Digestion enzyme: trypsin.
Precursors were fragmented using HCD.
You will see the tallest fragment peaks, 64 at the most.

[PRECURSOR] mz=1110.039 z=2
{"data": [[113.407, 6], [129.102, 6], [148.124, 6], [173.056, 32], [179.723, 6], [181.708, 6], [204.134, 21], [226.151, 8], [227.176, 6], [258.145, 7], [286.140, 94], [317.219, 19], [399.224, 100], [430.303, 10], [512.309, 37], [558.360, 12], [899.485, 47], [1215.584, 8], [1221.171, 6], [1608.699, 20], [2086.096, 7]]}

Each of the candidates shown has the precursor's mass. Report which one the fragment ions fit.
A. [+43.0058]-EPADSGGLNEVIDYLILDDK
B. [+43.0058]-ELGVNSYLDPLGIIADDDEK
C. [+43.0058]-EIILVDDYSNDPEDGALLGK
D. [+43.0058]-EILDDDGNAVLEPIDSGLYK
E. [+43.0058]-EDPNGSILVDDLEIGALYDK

Answer: C

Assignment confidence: 0.90
Fragment matches:
y1-H2O	129.10
b1	173.06
y2	204.13
internal II	227.18
a2	258.15
b2	286.14
y3	317.22
b3	399.22
y4	430.30
b4	512.31
y6	558.36
y9	899.49
y12	1215.58
y15	1608.70